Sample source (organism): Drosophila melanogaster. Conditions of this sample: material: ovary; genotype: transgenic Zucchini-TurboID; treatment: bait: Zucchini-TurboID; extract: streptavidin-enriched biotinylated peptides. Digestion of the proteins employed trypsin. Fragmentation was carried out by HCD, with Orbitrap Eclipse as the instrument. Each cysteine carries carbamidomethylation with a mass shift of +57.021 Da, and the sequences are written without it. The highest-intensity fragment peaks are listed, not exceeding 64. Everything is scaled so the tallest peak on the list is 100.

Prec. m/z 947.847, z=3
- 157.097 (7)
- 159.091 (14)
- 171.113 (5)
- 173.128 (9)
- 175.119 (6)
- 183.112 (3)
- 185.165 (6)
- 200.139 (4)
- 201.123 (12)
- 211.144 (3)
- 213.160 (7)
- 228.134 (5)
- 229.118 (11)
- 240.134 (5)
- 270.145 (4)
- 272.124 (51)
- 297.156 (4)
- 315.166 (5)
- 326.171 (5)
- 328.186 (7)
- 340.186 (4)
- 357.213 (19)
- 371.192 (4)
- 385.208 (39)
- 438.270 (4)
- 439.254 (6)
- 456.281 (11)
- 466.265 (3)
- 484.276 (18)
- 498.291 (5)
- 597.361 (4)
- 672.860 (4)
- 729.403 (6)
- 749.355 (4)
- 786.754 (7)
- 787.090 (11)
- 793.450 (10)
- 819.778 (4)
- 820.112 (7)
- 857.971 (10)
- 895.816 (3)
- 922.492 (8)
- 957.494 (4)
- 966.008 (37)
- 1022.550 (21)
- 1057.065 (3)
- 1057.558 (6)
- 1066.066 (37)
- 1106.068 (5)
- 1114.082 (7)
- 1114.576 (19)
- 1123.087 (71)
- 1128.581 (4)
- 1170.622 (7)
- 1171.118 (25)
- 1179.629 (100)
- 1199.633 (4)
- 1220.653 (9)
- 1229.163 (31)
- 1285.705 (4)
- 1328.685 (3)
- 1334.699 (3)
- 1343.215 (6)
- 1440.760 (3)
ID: GVDLVLNSLSEEKLQASIRCLGLNGR
Certainty: almost certain, 99%
Runners-up: none close
Elemental formula: C120H209N37O40S; Theoretical neutral mass: 2840.5178 Da; Bonds covered: 14 of 25; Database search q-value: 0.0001; Protein match: Fatty acid synthase (FASN1, B7Z001); Organism: Drosophila melanogaster; Precursor neutral mass: 2840.519 Da
Peak labels:
- y21++, 1179.629
- y20++, 1123.087
- b3, 272.124
- b4, 385.208
- y19++, 1066.066
- y17++, 966.008
- y22++, 1229.163
- y21-NH3++, 1171.118
- y18++, 1022.550
- y20-NH3++, 1114.576
- a4, 357.213
- b5, 484.276
- internal SL, 201.123
- internal DL, 229.118
- a5, 456.281
- y15++, 857.971
- y14++, 793.450
- internal SL-CO, 173.128
- y22-NH3++, 1220.653
- y16++, 922.492
- internal VDL, 328.186
- b2, 157.097
- y21-H2O++, 1170.622
- y20-H2O++, 1114.082
- internal LV, 213.160
- y24++, 1343.215
- y13++, 729.403
- y19-NH3++, 1057.558
- y1, 175.119
- internal LV-CO, 185.165
- internal LNS, 315.166
- internal LG, 171.113
- internal LN, 228.134
- internal LN-CO, 200.139
- b6, 597.361
- y17-NH3++, 957.494
- y23++, 1285.705
- y12++, 672.860
- internal LNS-H2O, 297.156
- y11-NH3, 1199.633
- y13-NH3, 1440.760
- y24+++, 895.816
- y19-H2O++, 1057.065
- b5-H2O, 466.265
- y24-NH3++, 1334.699
- internal SL-H2O, 183.112